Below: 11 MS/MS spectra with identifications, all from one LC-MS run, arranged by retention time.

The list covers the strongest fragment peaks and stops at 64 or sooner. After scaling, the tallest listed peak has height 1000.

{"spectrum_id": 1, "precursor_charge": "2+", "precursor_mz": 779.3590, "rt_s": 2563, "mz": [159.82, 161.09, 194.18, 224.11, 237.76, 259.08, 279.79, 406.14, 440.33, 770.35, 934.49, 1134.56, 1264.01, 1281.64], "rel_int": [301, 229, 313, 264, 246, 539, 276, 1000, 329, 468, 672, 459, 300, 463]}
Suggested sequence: EM[Oxidation]FAETDETVNKK (good)
Modified residues: oxidation on M2
Monoisotopic mass: 1556.7028 Da
Matched intensity: 61%
Organism: Bacillus subtilis
Residues whose order the peaks leave open: E1-M2, A4-E5, T6-K13
Peak assignments: 259.08 = b2-H2O; 406.14 = b3-H2O; 770.35 = precursor-H2O++; 934.49 = y8; 1134.56 = y10; 1281.64 = y11

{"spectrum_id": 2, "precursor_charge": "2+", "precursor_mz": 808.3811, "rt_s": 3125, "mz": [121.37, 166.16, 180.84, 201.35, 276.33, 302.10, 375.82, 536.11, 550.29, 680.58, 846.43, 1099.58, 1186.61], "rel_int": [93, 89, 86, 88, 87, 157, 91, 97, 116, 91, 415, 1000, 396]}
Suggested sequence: DGEQSPGVNLNTQEK (good)
Modified residues: none
Monoisotopic mass: 1614.7485 Da
Matched intensity: 74%
Organism: Bacillus subtilis
Residues whose order the peaks leave open: D1-E3, P6-V8, N9-K15
Peak assignments: 302.10 = b3; 550.29 = y10++; 846.43 = y7; 1099.58 = y10; 1186.61 = y11

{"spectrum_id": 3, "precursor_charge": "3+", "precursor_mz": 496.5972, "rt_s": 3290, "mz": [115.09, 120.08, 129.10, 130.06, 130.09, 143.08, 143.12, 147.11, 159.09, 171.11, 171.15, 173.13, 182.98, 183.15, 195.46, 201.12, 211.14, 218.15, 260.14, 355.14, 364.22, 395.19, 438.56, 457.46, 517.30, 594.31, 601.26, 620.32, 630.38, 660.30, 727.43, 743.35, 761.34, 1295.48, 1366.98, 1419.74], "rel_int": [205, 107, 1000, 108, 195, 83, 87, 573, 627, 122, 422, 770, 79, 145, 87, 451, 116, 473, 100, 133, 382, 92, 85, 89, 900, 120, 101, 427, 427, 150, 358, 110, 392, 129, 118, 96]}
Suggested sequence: AAMKEETPLGLEAK (firm)
Modified residues: none
Monoisotopic mass: 1486.7701 Da
Matched intensity: 64%
Organism: Bacillus subtilis
Residues whose order the peaks leave open: M3-E6, G10-E12
Peak assignments: 115.09 = a2; 129.10 = y1-H2O; 130.09 = y1-NH3; 143.08 = b2; 143.12 = internal LG-CO; 147.11 = y1; 171.11 = internal LG; 183.15 = internal PL-CO; 201.12 = y2-NH3; 211.14 = internal PL; 218.15 = y2; 260.14 = internal MK; 364.22 = y7++; 517.30 = y5; 630.38 = y6; 660.30 = b6; 727.43 = y7; 743.35 = b7-H2O; 761.34 = b7

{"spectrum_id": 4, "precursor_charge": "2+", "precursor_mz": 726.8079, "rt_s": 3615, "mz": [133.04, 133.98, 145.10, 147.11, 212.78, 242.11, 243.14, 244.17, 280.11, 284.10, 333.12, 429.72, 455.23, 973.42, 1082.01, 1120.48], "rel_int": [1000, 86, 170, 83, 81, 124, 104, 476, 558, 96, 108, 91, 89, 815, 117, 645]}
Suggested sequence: TAC[Carbamidomethyl]FGSGDYSYPK (good)
Modified residues: carbamidomethylation on C3
Monoisotopic mass: 1451.6027 Da
Matched intensity: 71%
Organism: Bacillus subtilis
Residues whose order the peaks leave open: T1-C3, G5-Y11
Peak assignments: 133.04 = immonium C(cam); 145.10 = a2; 147.11 = y1; 244.17 = y2; 333.12 = b3; 973.42 = y9; 1120.48 = y10

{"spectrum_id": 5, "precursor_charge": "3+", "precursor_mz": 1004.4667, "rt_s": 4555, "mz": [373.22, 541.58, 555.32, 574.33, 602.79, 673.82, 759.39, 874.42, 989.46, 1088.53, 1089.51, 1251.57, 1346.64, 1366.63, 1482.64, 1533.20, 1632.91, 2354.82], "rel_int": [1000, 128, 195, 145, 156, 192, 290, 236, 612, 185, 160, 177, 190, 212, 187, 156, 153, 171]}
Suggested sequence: KAQNLYEDQNAALADDYVDDGESLPTR (good)
Modified residues: none
Monoisotopic mass: 3010.3792 Da
Matched intensity: 76%
Organism: Bacillus subtilis
Residues whose order the peaks leave open: K1-L5, Y6-N10, L13-D15, G21-L24, P25-R27
Peak assignments: 373.22 = y3; 555.32 = b5; 602.79 = b10++; 673.82 = b12++; 759.39 = y7; 874.42 = y8; 989.46 = y9; 1088.53 = y10; 1251.57 = y11; 1346.64 = b12; 1366.63 = y12

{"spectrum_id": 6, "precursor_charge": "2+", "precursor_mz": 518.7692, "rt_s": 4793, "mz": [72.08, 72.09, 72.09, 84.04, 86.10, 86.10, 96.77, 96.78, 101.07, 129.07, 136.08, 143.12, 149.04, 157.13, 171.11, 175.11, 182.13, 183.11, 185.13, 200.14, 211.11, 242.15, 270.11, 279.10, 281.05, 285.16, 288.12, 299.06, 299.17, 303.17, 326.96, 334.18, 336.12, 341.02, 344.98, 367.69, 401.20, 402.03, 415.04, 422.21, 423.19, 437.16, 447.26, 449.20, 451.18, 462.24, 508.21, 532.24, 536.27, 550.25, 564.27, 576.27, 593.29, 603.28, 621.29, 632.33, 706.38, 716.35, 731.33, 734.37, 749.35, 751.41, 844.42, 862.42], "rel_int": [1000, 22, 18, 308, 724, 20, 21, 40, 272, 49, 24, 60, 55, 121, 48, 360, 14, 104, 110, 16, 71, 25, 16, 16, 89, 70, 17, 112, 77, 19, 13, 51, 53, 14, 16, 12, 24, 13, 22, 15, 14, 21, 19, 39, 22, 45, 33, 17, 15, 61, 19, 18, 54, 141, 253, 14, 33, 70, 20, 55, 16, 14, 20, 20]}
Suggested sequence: IATDYGLQVG (firm)
Modified residues: none
Monoisotopic mass: 1035.5237 Da
Matched intensity: 79%
Organism: Bacillus subtilis
Residues whose order the peaks leave open: I1-A2, T3-D4, V9-G10
Peak assignments: 72.08 = immonium V; 84.04 = immonium Q-NH3; 86.10 = immonium L/I; 101.07 = immonium Q; 136.08 = immonium Y; 143.12 = internal GL-CO; 157.13 = a2; 171.11 = internal GL; 175.11 = y2; 185.13 = b2; 242.15 = internal LQ; 270.11 = internal ATD-H2O; 279.10 = internal DY; 285.16 = y3-H2O; 288.12 = internal ATD; 299.17 = internal GLQ; 303.17 = y3; 334.18 = internal YGL; 336.12 = internal DYG; 401.20 = b4; 437.16 = internal TDYG; 449.20 = internal DYGL; 451.18 = internal ATDY; 462.24 = internal YGLQ; 536.27 = a5; 564.27 = b5; 593.29 = a6; 603.28 = b6-H2O; 621.29 = b6; 734.37 = b7; 844.42 = b8-H2O; 862.42 = b8

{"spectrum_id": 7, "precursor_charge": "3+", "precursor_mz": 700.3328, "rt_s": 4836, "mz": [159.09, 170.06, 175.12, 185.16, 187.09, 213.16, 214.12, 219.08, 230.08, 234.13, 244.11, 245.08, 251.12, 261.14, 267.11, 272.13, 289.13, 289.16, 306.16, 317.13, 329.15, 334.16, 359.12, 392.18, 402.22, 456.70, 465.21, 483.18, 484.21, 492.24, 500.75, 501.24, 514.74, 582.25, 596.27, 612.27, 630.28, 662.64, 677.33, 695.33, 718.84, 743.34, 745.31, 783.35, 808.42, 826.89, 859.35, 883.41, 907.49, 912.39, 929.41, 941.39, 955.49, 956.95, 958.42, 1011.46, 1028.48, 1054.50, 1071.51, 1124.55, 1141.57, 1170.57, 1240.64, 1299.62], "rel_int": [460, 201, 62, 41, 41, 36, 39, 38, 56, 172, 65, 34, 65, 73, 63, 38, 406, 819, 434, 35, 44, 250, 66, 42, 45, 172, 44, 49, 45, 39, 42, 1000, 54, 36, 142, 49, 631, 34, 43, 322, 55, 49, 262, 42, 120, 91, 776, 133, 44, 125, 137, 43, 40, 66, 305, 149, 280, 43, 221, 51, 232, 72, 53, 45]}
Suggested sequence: WFLSEHEVLVNDEPDNR (firm)
Modified residues: none
Monoisotopic mass: 2097.9756 Da
Matched intensity: 74%
Organism: Bacillus subtilis
Residues whose order the peaks leave open: P14-D15
Peak assignments: 159.09 = immonium W; 175.12 = y1; 185.16 = internal VL-CO; 213.16 = internal VL; 214.12 = internal VN; 230.08 = internal ND; 245.08 = internal DE; 251.12 = y4++; 267.11 = internal EH; 272.13 = y2-NH3; 289.16 = y2; 306.16 = a2; 329.15 = internal VND; 334.16 = b2; 359.12 = internal NDE; 465.21 = b7++; 483.18 = internal SEHE; 484.21 = y4-NH3; 501.24 = y4; 514.74 = b8++; 612.27 = y5-H2O; 630.28 = y5; 718.84 = y12++; 745.31 = y6; 783.35 = y13++; 826.89 = y14++; 859.35 = y7; 883.41 = y15++; 929.41 = b7; 941.39 = y8-NH3; 956.95 = y16++; 958.42 = y8; 1028.48 = b8; 1071.51 = y9; 1141.57 = b9; 1170.57 = y10; 1240.64 = b10; 1299.62 = y11

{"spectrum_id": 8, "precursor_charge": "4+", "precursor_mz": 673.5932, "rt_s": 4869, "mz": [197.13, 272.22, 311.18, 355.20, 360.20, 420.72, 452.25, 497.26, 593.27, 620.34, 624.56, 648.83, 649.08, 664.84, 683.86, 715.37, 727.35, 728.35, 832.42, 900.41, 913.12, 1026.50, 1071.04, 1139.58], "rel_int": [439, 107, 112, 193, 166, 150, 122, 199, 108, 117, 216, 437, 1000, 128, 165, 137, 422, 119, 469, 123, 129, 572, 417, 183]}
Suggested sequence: VPPGTVVTDDDTKQVIADLTEHGQR (good)
Modified residues: none
Monoisotopic mass: 2690.3511 Da
Matched intensity: 83%
Organism: Bacillus subtilis
Residues whose order the peaks leave open: P3-T5, V7-K13, Q14-V15, A17-D18, T20-E21, G23-R25
Peak assignments: 197.13 = b2; 355.20 = internal PGTV; 360.20 = y3; 420.72 = y7++; 452.25 = b5; 497.26 = y4; 624.56 = y23++++; 648.83 = y24++++; 649.08 = y24++++ isotope; 683.86 = y12++; 727.35 = y6; 832.42 = y23+++; 1026.50 = y9; 1071.04 = y19++; 1139.58 = y10

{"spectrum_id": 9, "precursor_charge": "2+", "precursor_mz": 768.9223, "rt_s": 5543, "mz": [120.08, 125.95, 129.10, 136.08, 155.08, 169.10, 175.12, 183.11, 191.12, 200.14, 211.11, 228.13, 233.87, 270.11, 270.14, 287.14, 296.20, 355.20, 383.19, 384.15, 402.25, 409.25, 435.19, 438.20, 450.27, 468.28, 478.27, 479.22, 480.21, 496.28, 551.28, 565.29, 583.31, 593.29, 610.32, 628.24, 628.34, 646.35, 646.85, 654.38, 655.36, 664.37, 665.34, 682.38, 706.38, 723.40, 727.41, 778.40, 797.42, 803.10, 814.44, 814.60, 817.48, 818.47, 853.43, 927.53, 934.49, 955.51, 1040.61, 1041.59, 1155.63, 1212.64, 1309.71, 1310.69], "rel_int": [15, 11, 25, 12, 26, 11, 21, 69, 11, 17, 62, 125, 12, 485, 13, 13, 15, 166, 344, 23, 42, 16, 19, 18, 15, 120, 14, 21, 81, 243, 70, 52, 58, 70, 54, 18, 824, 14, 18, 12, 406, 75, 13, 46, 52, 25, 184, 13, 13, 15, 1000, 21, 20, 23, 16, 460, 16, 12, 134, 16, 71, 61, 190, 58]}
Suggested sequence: LNPGDLISVPENIR (firm)
Modified residues: none
Monoisotopic mass: 1535.8308 Da
Matched intensity: 80%
Organism: Bacillus subtilis
Residues whose order the peaks leave open: L1-N2, P3-D5, P10-E11, N12-I13
Peak assignments: 155.08 = internal PG; 175.12 = y1; 200.14 = a2; 211.11 = b2-NH3; 228.13 = b2; 270.11 = internal PGD; 383.19 = internal PGDL; 384.15 = internal NPGD; 402.25 = y3; 480.21 = b5-NH3; 496.28 = internal PGDLI; 583.31 = internal PGDLIS; 593.29 = b6-NH3; 610.32 = b6; 628.34 = y5; 646.35 = y12-H2O++; 646.85 = y12-NH3++; 655.36 = y12++; 706.38 = b7-NH3; 723.40 = b7; 727.41 = y6; 797.42 = y7-NH3; 814.44 = y7; 927.53 = y8; 1040.61 = y9; 1309.71 = y12

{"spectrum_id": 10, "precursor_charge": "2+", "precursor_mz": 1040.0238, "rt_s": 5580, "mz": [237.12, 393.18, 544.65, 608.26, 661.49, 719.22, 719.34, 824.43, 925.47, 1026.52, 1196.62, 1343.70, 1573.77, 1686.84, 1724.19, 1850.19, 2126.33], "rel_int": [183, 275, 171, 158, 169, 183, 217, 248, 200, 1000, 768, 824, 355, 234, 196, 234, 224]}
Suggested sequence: TYQLTEFGITTSSAYQLR (good)
Modified residues: none
Monoisotopic mass: 2078.0320 Da
Matched intensity: 72%
Organism: Bacillus subtilis
Residues whose order the peaks leave open: T1-Q3, T5-E6, G8-I9, S12-R18
Peak assignments: 237.12 = a2; 393.18 = b3; 824.43 = y7; 925.47 = y8; 1026.52 = y9; 1196.62 = y11; 1343.70 = y12; 1573.77 = y14; 1686.84 = y15

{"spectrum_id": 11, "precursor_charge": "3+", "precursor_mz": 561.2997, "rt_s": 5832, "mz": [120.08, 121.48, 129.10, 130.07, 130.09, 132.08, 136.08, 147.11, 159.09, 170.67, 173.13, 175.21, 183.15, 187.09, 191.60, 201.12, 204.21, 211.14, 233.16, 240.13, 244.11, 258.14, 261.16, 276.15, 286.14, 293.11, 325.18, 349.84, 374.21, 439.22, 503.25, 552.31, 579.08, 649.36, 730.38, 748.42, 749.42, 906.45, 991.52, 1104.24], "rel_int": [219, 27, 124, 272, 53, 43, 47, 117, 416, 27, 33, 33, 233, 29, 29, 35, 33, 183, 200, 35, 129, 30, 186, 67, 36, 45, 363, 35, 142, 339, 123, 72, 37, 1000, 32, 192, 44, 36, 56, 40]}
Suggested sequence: IFVTTEGWVPIYEK (firm)
Modified residues: none
Monoisotopic mass: 1680.8763 Da
Matched intensity: 85%
Organism: Bacillus subtilis
Residues whose order the peaks leave open: I1-F2, V3-E6, G7-W8
Peak assignments: 120.08 = immonium F; 129.10 = y1-H2O; 130.09 = y1-NH3; 136.08 = immonium Y; 147.11 = y1; 159.09 = immonium W; 173.13 = internal VT-CO; 183.15 = internal PI-CO; 201.12 = internal VT; 211.14 = internal PI; 233.16 = a2; 244.11 = internal GW; 258.14 = y2-H2O; 261.16 = b2; 276.15 = y2; 293.11 = internal YE; 325.18 = y5++; 374.21 = internal PIY; 439.22 = y3; 503.25 = internal PIYE; 552.31 = y4; 649.36 = y5; 730.38 = b7-H2O; 748.42 = y6; 991.52 = y8

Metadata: Species in the dataset: Escherichia coli and Bacillus subtilis subsp. subtilis 6051-HGW. Conditions of this sample: strain: ATCC 6051; material: cells; medium: Bacillus minimal medium with glucose; treatment: glucose-2-13C labeling; dose: 0% 13C2 glucose (natural abundance). The digest was prepared with trypsin. Which instrument and fragmentation? Q Exactive Plus and HCD.